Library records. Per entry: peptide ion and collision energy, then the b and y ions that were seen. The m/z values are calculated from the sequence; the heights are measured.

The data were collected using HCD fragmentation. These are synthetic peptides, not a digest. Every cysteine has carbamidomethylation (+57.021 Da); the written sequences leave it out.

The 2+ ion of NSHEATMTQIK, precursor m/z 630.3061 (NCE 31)
* 529.769 -> 100 y9²⁺
* 921.471 -> 53 y8
* 792.428 -> 46 y7
* 147.113 -> 24 y1
* 468.184 -> 22 b4
* 573.285 -> 21 y10²⁺
* 339.141 -> 20 b3
* 260.197 -> 19 y2
* 721.391 -> 17 y6
* 1000.415 -> 14 b9
* 489.303 -> 11 y4
* 539.221 -> 11 b5
* 1058.530 -> 10 y9
* 620.344 -> 8 y5
* 640.269 -> 8 b6
* 771.309 -> 8 b7
* 388.255 -> 5 y3
* 872.357 -> 5 b8
* 1113.499 -> 5 b10
* 202.082 -> 4 b2
* 436.682 -> 3 b8²⁺
* 500.711 -> 2 b9²⁺

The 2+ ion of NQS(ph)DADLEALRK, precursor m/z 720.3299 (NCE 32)
* 1030.553 -> 100 y9
* 729.462 -> 97 y6
* 844.489 -> 69 y7
* 915.526 -> 69 y8
* 487.335 -> 64 y4
* 243.109 -> 62 b2
* 616.378 -> 62 y5
* 1197.551 -> 29 y10
* 303.214 -> 26 y2
* 416.298 -> 19 y3
* 458.267 -> 13 y8²⁺
* 525.134 -> 12 b4
* 147.113 -> 11 y1
* 711.198 -> 10 b6
* 599.279 -> 7 y10²⁺
* 515.780 -> 6 y9²⁺
* 365.235 -> 5 y6²⁺
* 422.748 -> 4 y7²⁺

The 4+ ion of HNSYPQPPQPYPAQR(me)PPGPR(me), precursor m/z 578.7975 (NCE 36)
* 632.352 -> 100 y11²⁺
* 744.907 -> 47 y13²⁺
* 502.204 -> 37 b4
* 529.291 -> 36 y14³⁺
* 727.316 -> 29 b6
* 502.293 -> 24 y9²⁺
* 793.434 -> 24 y14²⁺
* 252.109 -> 18 b2
* 537.314 -> 14 y5
* 599.257 -> 9 b5
* 339.141 -> 8 b3
* 696.381 -> 8 y12²⁺
* 300.132 -> 7 b5²⁺
* 583.825 -> 6 y10²⁺
* 189.135 -> 2 y1
* 335.198 -> 2 y9³⁺
* 496.941 -> 2 y13³⁺
* 364.162 -> 1 b6²⁺

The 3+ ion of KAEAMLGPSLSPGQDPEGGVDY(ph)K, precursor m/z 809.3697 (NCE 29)
* 671.272 -> 100 y12²⁺
* 944.376 -> 98 y8
* 1085.566 -> 65 b11
* 1341.536 -> 30 y12
* 472.692 -> 29 y8²⁺
* 718.281 -> 27 y6
* 644.344 -> 25 b6
* 998.534 -> 24 b10
* 1059.403 -> 22 y9
* 885.450 -> 21 b9
* 390.142 -> 20 y2
* 714.788 -> 20 y13²⁺
* 701.365 -> 17 b7
* 505.169 -> 14 y3
* 531.260 -> 12 b5
* 1244.483 -> 11 y11
* 543.287 -> 7 b11²⁺
* 661.259 -> 7 y5
* 1482.726 -> 7 b15
* 847.323 -> 6 y7
* 400.219 -> 4 b4
* 443.229 -> 4 b9²⁺
* 863.372 -> 4 y16²⁺
* 891.883 -> 4 y17²⁺
* 147.113 -> 3 y1
* 530.205 -> 3 y9²⁺
* 604.238 -> 3 y4
* 1367.699 -> 3 b14
* 1428.568 -> 3 y13
* 200.139 -> 2 b2
* 329.182 -> 2 b3
* 594.234 -> 2 y10²⁺
* 1239.640 -> 2 b13

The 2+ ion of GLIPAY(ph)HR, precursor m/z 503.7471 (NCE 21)
* 362.152 -> 100 y5²⁺
* 723.297 -> 82 y5
* 418.694 -> 18 y6²⁺
* 284.197 -> 15 b3
* 171.113 -> 6 b2
* 626.245 -> 2 y4
* 555.208 -> 1 y3
* 836.381 -> 1 y6

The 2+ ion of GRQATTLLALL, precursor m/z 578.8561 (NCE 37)
* 912.526 -> 100 b9
* 728.405 -> 61 b7
* 841.489 -> 40 b8
* 245.186 -> 27 y2
* 364.706 -> 16 b7²⁺
* 421.248 -> 13 b8²⁺
* 615.321 -> 13 b6
* 1025.610 -> 7 b10
* 132.102 -> 5 y1
* 514.273 -> 3 b5
* 308.164 -> 2 b6²⁺
* 342.188 -> 2 b3
* 413.226 -> 2 b4
* 456.767 -> 2 b9²⁺

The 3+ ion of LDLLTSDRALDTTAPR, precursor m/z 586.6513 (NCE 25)
* 652.334 -> 100 y12²⁺
* 708.876 -> 52 y13²⁺
* 765.418 -> 45 y14²⁺
* 342.202 -> 24 b3
* 822.931 -> 24 y15²⁺
* 601.810 -> 22 y11²⁺
* 229.118 -> 15 b2
* 545.304 -> 7 y5
* 660.331 -> 7 y6
* 343.209 -> 5 y3
* 455.286 -> 5 b4
* 444.257 -> 3 y4
* 558.294 -> 3 y10²⁺
* 985.531 -> 3 b9
* 500.780 -> 2 y9²⁺
* 556.334 -> 2 b5
* 607.325 -> 2 b11²⁺
* 773.415 -> 2 y7
* 493.269 -> 1 b9²⁺

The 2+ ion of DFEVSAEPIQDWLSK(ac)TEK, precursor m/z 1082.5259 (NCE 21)
* 1386.726 -> 100 y11
* 778.325 -> 37 b7
* 392.145 -> 21 b3
* 1515.769 -> 20 y12
* 491.214 -> 18 b4
* 1673.838 -> 17 y14
* 886.957 -> 12 y15²⁺
* 634.341 -> 11 y5
* 1586.806 -> 9 y13
* 649.283 -> 8 b6
* 578.246 -> 7 b5
* 837.423 -> 7 y14²⁺
* 951.478 -> 7 y16²⁺
* 377.203 -> 6 y3
* 1048.531 -> 6 y8
* 1176.589 -> 6 y9
* 693.867 -> 5 y11²⁺
* 758.388 -> 5 y12²⁺
* 747.425 -> 4 y6
* 933.504 -> 4 y7
* 988.462 -> 4 b9
* 263.103 -> 2 b2
* 1116.521 -> 2 b10
* 1417.627 -> 2 b12
* 276.155 -> 1 y2
* 547.309 -> 1 y4

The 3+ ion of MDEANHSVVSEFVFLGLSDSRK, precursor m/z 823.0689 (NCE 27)
* 762.410 -> 100 y7
* 875.495 -> 37 y8
* 1022.563 -> 37 y9
* 673.788 -> 33 b12²⁺
* 592.305 -> 26 y5
* 1346.568 -> 26 b12
* 511.785 -> 19 y9²⁺
* 705.389 -> 19 y6
* 723.322 -> 19 b13²⁺
* 983.425 -> 19 b9
* 1199.500 -> 19 b11
* 438.251 -> 15 y8²⁺
* 600.253 -> 15 b11²⁺
* 1445.637 -> 15 b13
* 381.709 -> 11 y7²⁺
* 390.246 -> 11 y3
* 147.113 -> 7 y1
* 796.856 -> 7 b14²⁺
* 885.475 -> 7 y16²⁺
* 954.005 -> 7 y17²⁺
* 1046.545 -> 7 y19²⁺
* 1592.705 -> 7 b14
* 841.959 -> 4 y15²⁺
* 881.909 -> 4 b16²⁺
* 884.357 -> 4 b8

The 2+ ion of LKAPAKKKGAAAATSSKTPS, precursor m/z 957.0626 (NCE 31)
* 856.015 -> 100 b18²⁺
* 805.491 -> 46 b17²⁺
* 203.103 -> 22 y2
* 800.954 -> 19 y17²⁺
* 304.150 -> 18 y3
* 242.186 -> 14 b2
* 313.223 -> 13 b3
* 836.473 -> 9 y18²⁺
* 609.408 -> 8 b6
* 737.503 -> 8 b7
* 865.598 -> 8 b8
* 1206.768 -> 8 b13
* 741.444 -> 7 b16²⁺
* 1176.622 -> 6 y13
* 993.657 -> 5 b10
* 1135.731 -> 5 b12
* 1304.717 -> 5 y14
* 1609.975 -> 5 b17
* 432.245 -> 4 y4
* 1307.816 -> 4 b14
* 697.928 -> 3 b15²⁺
* 900.521 -> 3 y19²⁺
* 1048.527 -> 3 y12
* 1064.694 -> 3 b11
* 1481.880 -> 3 b16

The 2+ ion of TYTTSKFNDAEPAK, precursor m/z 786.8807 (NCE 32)
* 315.203 -> 100 y3
* 265.118 -> 37 b2
* 891.421 -> 30 y8
* 654.825 -> 25 y12²⁺
* 147.113 -> 21 y1
* 1106.548 -> 21 y10
* 1308.643 -> 21 y12
* 515.282 -> 18 y5
* 1207.595 -> 17 y11
* 744.352 -> 14 y7
* 1019.516 -> 13 y9
* 218.150 -> 12 y2
* 1258.559 -> 12 b11
* 366.166 -> 10 b3
* 604.301 -> 8 y11²⁺
* 736.357 -> 7 y13²⁺
* 1058.479 -> 7 b9
* 553.777 -> 6 y10²⁺
* 444.245 -> 5 y4
* 829.409 -> 5 b7
* 510.261 -> 4 y9²⁺
* 682.341 -> 3 b6
* 1129.516 -> 3 b10
* 467.214 -> 2 b4
* 943.452 -> 2 b8
* 1426.649 -> 2 b13

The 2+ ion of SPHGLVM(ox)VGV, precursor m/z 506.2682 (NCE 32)
* 738.360 -> 100 b7
* 175.108 -> 81 y2
* 369.684 -> 74 b7²⁺
* 591.325 -> 64 b6
* 118.086 -> 31 y1
* 274.176 -> 19 y3
* 492.257 -> 19 b5
* 837.429 -> 17 b8
* 379.172 -> 12 b4
* 894.450 -> 12 b9
* 185.092 -> 7 b2
* 419.218 -> 7 b8²⁺
* 296.166 -> 6 b6²⁺
* 421.212 -> 4 y4
* 447.729 -> 4 b9²⁺

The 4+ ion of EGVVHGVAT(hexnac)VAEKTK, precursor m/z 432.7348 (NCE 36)
* 576.335 -> 100 y5
* 675.404 -> 30 y6
* 248.160 -> 27 y2
* 376.255 -> 26 y3
* 505.298 -> 26 y4
* 147.113 -> 14 y1
* 288.671 -> 11 y5²⁺
* 338.205 -> 7 y6²⁺
* 579.289 -> 7 b6
* 187.071 -> 6 b2
* 749.394 -> 6 b8
* 286.140 -> 5 b3
* 678.357 -> 3 b7
* 494.260 -> 2 b13³⁺

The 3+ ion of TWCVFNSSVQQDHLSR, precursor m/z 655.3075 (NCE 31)
* 288.134 -> 100 b2
* 709.345 -> 89 y12²⁺
* 838.894 -> 65 y14²⁺
* 883.438 -> 61 y7
* 512.294 -> 42 y4
* 755.379 -> 38 y6
* 635.810 -> 36 y11²⁺
* 758.879 -> 33 y13²⁺
* 578.789 -> 32 y10²⁺
* 1156.571 -> 32 y10
* 627.321 -> 30 y5
* 1069.538 -> 30 y9
* 262.151 -> 27 y2
* 982.506 -> 23 y8
* 1270.613 -> 23 y11
* 448.165 -> 21 b3
* 1417.682 -> 20 y12
* 375.235 -> 18 y3
* 535.273 -> 14 y9²⁺
* 175.119 -> 11 y1
* 491.757 -> 8 y8²⁺
* 547.233 -> 6 b4
* 442.223 -> 5 y7²⁺
* 256.651 -> 2 y4²⁺
* 694.302 -> 2 b5